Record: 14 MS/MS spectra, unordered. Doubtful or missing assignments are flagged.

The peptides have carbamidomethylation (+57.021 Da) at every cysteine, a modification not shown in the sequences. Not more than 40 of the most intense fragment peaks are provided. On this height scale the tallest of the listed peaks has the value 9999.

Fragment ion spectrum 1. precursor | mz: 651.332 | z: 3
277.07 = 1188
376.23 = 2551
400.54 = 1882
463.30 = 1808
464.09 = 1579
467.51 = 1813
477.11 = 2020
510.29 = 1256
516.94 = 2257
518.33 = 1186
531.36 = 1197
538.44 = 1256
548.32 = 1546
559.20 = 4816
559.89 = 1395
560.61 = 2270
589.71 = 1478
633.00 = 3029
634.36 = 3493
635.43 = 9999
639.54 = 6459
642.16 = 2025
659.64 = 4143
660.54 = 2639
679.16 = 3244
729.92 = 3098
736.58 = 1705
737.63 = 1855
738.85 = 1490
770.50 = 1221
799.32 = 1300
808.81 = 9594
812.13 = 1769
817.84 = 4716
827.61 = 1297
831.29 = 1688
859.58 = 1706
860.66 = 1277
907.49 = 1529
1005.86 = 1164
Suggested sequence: IS(ph)PSAAAAIAALVTGTTGSGR - 0.80; or ISPS(ph)AAAAIAALVTGTTGSGR - 0.10
Fragment matches for the first candidate:
376.23,y4
467.51,b10^2
477.11,y5
510.29,y11^2 or b12-H3PO4^2
518.33,b5-H2O
559.20,b12^2
635.43,y7
659.64,b14^2
679.16,b15-H2O^2
736.58,y8
808.81,b18-H2O^2
812.13,b19-H3PO4^2
817.84,b18^2

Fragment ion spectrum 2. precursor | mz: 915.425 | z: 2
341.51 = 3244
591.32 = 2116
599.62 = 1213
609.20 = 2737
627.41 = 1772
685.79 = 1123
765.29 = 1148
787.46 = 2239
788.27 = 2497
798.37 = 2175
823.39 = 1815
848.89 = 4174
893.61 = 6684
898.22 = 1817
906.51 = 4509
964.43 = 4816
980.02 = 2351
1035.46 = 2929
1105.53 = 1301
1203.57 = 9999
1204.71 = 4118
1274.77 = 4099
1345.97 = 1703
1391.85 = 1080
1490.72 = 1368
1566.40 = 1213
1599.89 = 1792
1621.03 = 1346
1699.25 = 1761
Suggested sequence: SAPAGTAAPAAAGPSGSS(ph)PPK - 0.80; or SAPAGTAAPAAAGPSGS(ph)SPPK - 0.20
Fragment matches for the first candidate:
341.51,y3
599.62,a8
609.20,b8-H2O
627.41,b8
787.46,y19-H3PO4^2
788.27,y18^2
823.39,y20-H3PO4^2
893.61,y9
906.51,p-H2O^2
964.43,y10
1035.46,y11
1105.53,y13-H3PO4
1203.57,y13
1204.71,y13 isotope
1274.77,y14
1345.97,y15
1391.85,b18-H3PO4

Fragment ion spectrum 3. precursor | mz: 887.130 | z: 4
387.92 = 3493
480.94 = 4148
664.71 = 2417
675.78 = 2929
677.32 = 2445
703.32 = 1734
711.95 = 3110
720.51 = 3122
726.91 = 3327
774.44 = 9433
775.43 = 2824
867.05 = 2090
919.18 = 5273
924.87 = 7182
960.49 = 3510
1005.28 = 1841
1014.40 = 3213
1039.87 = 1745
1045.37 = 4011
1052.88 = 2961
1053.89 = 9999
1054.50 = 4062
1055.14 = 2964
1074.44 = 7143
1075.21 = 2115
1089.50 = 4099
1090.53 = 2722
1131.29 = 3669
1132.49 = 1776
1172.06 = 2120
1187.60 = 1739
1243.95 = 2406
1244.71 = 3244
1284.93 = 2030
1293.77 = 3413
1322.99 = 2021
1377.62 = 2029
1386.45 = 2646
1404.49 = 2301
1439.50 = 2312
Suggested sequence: LGGSQLM(ox)EDGNSYAPVFAS(ph)SDSFEWPTWQSR - 0.25; or LGGSQLM(ox)EDGNSYAPVFASSDS(ph)FEWPTWQSR - 0.20; or LGGSQLM(ox)EDGNSYAPVFASS(ph)DSFEWPTWQSR - 0.15
Fragment matches for the first candidate:
387.92,y6^2
480.94,y7^2
677.32,y5
703.32,b7
774.44,y6
775.43,y6 isotope
960.49,y7
1053.89,y17^2
1089.50,y8
1090.53,y8 isotope
1187.60,b12-H2O
1244.71,b24-H3PO4^2
1293.77,b24^2
1377.62,b25-H2O^2
1386.45,b26-H3PO4^2 or b25^2
1439.50,b14

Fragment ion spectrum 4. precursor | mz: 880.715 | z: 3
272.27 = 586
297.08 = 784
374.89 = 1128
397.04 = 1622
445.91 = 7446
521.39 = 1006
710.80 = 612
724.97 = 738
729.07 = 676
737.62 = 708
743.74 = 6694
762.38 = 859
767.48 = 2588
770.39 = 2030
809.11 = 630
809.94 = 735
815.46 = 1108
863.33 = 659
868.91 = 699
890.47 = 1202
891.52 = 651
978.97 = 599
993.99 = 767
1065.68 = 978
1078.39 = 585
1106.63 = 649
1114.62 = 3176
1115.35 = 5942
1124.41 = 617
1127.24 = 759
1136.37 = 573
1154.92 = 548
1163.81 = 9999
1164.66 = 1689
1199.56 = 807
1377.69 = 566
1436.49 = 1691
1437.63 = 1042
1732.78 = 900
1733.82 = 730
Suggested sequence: AATAPSGS(ph)ENGAVAIEEDPRPTS(ph)PR - 0.65; or AATAPS(ph)GSENGAVAIEEDPRPTS(ph)PR - 0.15; or AATAPSGS(ph)ENGAVAIEEDPRPT(ph)SPR - 0.05
Fragment matches for the first candidate:
272.27,y2
297.08,b4-H2O
397.04,y7-H3PO4^2 or y6^2
445.91,y7^2
743.74,y20^3 or y21-H3PO4^3
770.39,y21-H2O^3 or y21-NH3^3
890.47,y7
891.52,y7 isotope
1115.35,y20^2
1136.37,b23-H3PO4^2
1163.81,y21^2
1377.69,b15
1732.78,b18-H2O
1733.82,b18-H2O isotope

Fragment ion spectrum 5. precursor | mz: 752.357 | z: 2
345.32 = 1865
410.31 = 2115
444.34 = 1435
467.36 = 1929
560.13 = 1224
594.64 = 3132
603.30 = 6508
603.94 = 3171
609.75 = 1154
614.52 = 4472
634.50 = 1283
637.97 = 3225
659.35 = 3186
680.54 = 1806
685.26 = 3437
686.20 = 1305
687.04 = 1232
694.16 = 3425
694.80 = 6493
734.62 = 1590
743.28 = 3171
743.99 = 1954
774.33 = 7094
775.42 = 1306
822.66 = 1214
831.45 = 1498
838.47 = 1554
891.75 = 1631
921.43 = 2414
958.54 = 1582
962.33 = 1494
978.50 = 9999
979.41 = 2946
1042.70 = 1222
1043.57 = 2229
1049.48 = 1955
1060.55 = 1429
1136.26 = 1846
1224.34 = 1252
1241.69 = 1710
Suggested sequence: ISS(ph)SAGFDNTVVVK - 0.50; or ISSS(ph)AGFDNTVVVK - 0.30; or IS(ph)SSAGFDNTVVVK - 0.15
Fragment matches for the first candidate:
345.32,y3
444.34,y4
603.30,y12-H3PO4^2
659.35,y6
743.28,p-H2O^2
774.33,y7
775.42,y7 isotope
921.43,y8
962.33,b10-H3PO4
978.50,y9
979.41,y9 isotope
1049.48,y10

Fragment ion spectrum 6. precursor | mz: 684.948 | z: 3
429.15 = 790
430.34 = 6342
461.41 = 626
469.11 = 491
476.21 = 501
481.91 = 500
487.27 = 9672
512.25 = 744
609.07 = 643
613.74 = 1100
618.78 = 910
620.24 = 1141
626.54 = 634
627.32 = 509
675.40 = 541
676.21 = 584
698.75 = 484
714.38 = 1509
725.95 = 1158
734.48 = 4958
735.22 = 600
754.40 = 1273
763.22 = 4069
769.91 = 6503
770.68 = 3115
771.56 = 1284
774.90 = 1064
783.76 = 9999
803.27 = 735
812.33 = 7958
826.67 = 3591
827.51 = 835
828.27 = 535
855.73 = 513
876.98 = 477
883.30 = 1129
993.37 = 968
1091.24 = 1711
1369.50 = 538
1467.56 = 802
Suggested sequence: S(ph)LGS(ph)EDEGGVTFGAVGPTGR - 0.70; or S(ph)LGSEDEGGVT(ph)FGAVGPTGR - 0.10; or SLGS(ph)EDEGGVT(ph)FGAVGPTGR - 0.10
Fragment matches for the first candidate:
430.34,y4
481.91,y10^2
487.27,y5
698.75,b13^2
714.38,y8
734.48,b14^2
763.22,b16-H3PO4^2
774.90,y16^2 or b15-H2O^2
783.76,b15^2
803.27,b16-H2O^2
812.33,b16^2
993.37,b10-H3PO4
1091.24,b10
1369.50,b14-H3PO4
1467.56,b14

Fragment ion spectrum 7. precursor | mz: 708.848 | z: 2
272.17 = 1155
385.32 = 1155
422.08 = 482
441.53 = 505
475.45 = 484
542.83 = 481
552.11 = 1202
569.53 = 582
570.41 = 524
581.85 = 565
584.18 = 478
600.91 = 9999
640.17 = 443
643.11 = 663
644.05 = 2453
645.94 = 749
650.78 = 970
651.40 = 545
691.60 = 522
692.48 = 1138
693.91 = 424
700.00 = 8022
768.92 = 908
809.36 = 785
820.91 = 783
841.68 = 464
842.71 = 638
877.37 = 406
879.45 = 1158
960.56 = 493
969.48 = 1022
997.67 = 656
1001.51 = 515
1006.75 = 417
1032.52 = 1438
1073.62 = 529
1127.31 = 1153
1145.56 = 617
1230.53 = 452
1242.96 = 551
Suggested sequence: DTPGS(ph)PAAAALLPR - 0.98
Modified residues: phosphorylation on S5
Formula: C58H98N17O22P
Calculated mass: 1415.6810 Da
Intensity explained: 56%
Order taken from the database: P3-S5, P6-A9, A10-L11, P13-R14
Fragment matches:
272.17,y2
385.32,y3
552.11,y12-H3PO4^2 or y11^2
569.53,y5
600.91,y12^2
651.40,y13^2
700.00,p-H2O^2
879.45,y9
1032.52,b11
1145.56,b12

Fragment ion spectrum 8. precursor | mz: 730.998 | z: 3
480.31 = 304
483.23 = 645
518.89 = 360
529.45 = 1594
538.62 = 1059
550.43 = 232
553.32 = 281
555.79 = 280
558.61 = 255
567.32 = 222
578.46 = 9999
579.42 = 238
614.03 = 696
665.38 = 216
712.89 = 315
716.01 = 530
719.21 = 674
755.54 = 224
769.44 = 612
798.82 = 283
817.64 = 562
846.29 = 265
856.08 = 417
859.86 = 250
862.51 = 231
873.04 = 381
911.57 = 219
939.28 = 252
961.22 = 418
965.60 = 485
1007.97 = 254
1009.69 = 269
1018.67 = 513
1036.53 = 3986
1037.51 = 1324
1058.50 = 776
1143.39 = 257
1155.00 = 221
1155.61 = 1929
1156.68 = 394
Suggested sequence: AAEGGATPAPAAAPPVGAT(ph)PAS(ph)AK - 0.90
Modified residues: phosphorylation on T19 and phosphorylation on S22
Formula: C88H145N25O36P2
Calculated mass: 2189.9759 Da
Intensity explained: 72%
Order taken from the database: A1-T7, P8-A12, P15-V16, G17-T19, P20-K24
Fragment matches:
518.89,b13^2
529.45,y11-H3PO4^2
553.32,y5
567.32,b14^2
578.46,y11^2
614.03,y12^2
665.38,b16^2
817.64,y17^2
862.51,y8
911.57,y21-H3PO4^2
965.60,b12
1036.53,b13
1037.51,b13 isotope
1058.50,y10
1155.61,y11
1156.68,y11 isotope

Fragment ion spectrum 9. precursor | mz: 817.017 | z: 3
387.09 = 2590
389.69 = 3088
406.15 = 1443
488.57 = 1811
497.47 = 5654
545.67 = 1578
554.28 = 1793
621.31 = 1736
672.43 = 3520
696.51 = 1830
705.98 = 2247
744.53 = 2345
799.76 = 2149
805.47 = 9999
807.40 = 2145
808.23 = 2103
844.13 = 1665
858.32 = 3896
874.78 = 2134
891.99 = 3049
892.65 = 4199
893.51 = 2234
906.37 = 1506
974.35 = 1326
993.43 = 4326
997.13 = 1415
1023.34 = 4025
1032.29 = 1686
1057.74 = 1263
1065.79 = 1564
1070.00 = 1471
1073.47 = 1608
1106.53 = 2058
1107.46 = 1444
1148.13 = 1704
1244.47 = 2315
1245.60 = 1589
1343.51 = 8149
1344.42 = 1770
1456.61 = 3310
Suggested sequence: FAPAPES(ph)YDGEVITNPM(ox)QSGSR - 0.65; or FAPAPESY(ph)DGEVITNPM(ox)QSGSR - 0.25
Fragment matches for the first candidate:
387.09,b4
389.69,y7^2
406.15,y4
497.47,y9^2
672.43,b12^2
696.51,y13^2
974.35,y17-H2O^2
993.43,y9
1032.29,y18^2
1065.79,b19^2
1106.53,y10
1107.46,y10 isotope
1244.47,b11
1245.60,b11 isotope
1343.51,b12
1344.42,b12 isotope
1456.61,b13

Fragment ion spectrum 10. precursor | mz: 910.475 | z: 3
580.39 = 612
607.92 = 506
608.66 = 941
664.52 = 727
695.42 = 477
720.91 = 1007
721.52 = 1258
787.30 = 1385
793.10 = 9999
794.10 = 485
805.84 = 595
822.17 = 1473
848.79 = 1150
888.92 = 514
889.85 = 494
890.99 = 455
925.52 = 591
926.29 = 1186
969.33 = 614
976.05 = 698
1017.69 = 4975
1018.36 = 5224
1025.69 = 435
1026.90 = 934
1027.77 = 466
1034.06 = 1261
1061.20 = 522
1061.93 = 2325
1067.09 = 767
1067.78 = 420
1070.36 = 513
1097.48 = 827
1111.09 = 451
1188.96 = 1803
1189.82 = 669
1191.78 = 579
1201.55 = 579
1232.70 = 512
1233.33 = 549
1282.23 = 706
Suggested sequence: APSPSASPSPAAGIPGAPLGLLRPPS(ph)AGR - 0.90
Modified residues: phosphorylation on S26
Formula: C117H194N35O38P
Calculated mass: 2728.4062 Da
Intensity explained: 56%
Order taken from the database: A1-P8, S9-P10, A11-I14, G16-R23, P24-R29
Fragment matches:
608.66,y12-H3PO4^2 or y11^2
695.42,b8
720.91,y15-H3PO4^2
721.52,y14^2
787.30,y25-H2O^3
793.10,y25^3 or y26-H3PO4^3
848.79,y27-H2O^3 or y27-NH3^3
925.52,y20-H3PO4^2
926.29,y19^2
969.33,y21-H3PO4^2
1018.36,y21^2
1034.06,b23^2
1061.20,y23-H3PO4^2
1188.96,y25^2 or y26-H3PO4^2
1191.78,b14

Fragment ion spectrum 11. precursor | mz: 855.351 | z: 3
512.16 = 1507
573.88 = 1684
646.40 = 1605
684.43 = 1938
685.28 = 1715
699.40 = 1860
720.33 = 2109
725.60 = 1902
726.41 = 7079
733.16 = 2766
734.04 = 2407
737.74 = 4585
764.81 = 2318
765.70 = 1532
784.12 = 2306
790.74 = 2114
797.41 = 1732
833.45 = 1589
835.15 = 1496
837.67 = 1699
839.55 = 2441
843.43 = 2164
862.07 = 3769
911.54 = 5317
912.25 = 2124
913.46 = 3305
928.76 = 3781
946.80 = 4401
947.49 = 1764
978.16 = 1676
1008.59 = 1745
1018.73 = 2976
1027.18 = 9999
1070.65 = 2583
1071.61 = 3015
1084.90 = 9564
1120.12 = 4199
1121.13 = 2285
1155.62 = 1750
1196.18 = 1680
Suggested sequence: GTS(ph)ADCAVAWDT(ph)VEELSAAVSHK - 0.35; or GT(ph)SADCAVAWDT(ph)VEELSAAVSHK - 0.25; or GTS(ph)ADCAVAWDTVEELSAAVS(ph)HK - 0.10; or GTS(ph)ADCAVAWDTVEELS(ph)AAVSHK - 0.10
Fragment matches for the first candidate:
512.16,b5
684.43,y13-H3PO4^2
699.40,y7
862.07,y15^2
911.54,y16^2
913.46,b9
946.80,y17^2
978.16,y18-H3PO4^2
1027.18,y18^2
1070.65,y10
1084.90,y19^2
1120.12,y20^2

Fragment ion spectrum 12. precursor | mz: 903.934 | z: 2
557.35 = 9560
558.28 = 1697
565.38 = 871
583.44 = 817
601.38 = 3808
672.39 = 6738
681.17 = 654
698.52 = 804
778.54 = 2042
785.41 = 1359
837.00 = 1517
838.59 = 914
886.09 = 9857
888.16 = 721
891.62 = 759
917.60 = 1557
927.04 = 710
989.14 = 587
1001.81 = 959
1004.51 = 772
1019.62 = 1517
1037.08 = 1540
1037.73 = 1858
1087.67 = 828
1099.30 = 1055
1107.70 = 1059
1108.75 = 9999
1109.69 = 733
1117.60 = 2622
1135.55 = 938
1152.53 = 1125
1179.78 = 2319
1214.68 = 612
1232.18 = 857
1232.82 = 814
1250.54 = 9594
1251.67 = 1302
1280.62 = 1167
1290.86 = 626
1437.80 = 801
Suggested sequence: S(ph)AGSGSTAPLLIDPSTPR - 0.45; or SAGS(ph)GSTAPLLIDPSTPR - 0.25; or SAGSGS(ph)TAPLLIDPSTPR - 0.15
Fragment matches for the first candidate:
557.35,y5
558.28,y5 isotope
601.38,b8-H3PO4
672.39,y6
681.17,b8-H2O
785.41,y7
1004.51,b11-H2O
1037.73,b12-H3PO4
1108.75,y10
1109.69,y10 isotope
1117.60,b12-H2O
1135.55,b12
1152.53,b13-H3PO4
1179.78,y11
1250.54,b13
1251.67,b13 isotope
1280.62,y12
1437.80,b16-H3PO4

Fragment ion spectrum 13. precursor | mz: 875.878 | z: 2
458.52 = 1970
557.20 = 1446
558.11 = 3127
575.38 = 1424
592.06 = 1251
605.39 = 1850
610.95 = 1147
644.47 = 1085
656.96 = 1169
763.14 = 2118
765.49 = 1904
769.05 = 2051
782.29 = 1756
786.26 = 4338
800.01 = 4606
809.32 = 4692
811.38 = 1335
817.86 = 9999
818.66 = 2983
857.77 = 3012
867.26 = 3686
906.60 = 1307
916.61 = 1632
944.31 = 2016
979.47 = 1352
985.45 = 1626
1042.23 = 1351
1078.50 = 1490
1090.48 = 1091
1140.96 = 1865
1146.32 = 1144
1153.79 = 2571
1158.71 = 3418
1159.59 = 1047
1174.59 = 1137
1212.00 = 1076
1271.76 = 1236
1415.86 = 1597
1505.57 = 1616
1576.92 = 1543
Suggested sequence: SM(ox)GSTLGSS(ph)GGGAM(ox)LVAR - 0.30; or S(ph)M(ox)GSTLGSSGGGAM(ox)LVAR - 0.25; or SM(ox)GSTLGS(ph)SGGGAM(ox)LVAR - 0.20; or SM(ox)GST(ph)LGSSGGGAM(ox)LVAR - 0.05
Fragment matches for the first candidate:
458.52,y4
575.38,b6-H2O
605.39,y5
867.26,p-H2O^2
916.61,y10-H3PO4
1158.71,y12
1159.59,y12 isotope
1271.76,y13
1505.57,b16
1576.92,b17

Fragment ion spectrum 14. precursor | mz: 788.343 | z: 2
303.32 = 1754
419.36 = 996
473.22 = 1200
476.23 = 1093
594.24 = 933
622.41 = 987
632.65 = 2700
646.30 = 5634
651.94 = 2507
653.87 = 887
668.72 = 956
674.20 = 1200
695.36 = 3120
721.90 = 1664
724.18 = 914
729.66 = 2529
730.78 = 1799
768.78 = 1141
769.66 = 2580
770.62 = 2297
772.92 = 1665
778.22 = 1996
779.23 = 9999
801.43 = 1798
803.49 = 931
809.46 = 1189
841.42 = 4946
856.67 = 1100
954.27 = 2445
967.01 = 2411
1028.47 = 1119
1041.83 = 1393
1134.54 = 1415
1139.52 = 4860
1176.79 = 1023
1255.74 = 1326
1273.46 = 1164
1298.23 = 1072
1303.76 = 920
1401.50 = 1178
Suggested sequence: DASYGQLS(ph)NSGLGAR - 0.80; or DASYGQLSNS(ph)GLGAR - 0.15
Fragment matches for the first candidate:
303.32,y3
473.22,y5
476.23,b5-H2O
594.24,a6
622.41,b6
646.30,y13-H3PO4^2
651.94,y12^2
674.20,y7
695.36,y13^2
721.90,y14-H2O^2
779.23,p-H2O^2
841.42,y8
954.27,y9
1139.52,y11
1273.46,b12
1401.50,b14

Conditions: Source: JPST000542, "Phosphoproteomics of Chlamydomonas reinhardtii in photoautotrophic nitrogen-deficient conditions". The study asks which phosphorylation events depend on the kinase TAR1 in Chlamydomonas reinhardtii under photoautotrophic nitrogen-deficient conditions with air containing 5% CO2. Wild type, the tar1-1 mutant and a third line (C1, probably a complemented line) were sampled at 0, 0.5 and 6 h, with four replicates each, for phosphoproteomics. Phosphopeptide-enriched digests of Chlamydomonas cells analysed by LC-MS/MS on an LTQ Orbitrap. Proteolytic enzyme: trypsin. Instrument used: LTQ Orbitrap. Fragment tolerance: 0.5 m/z.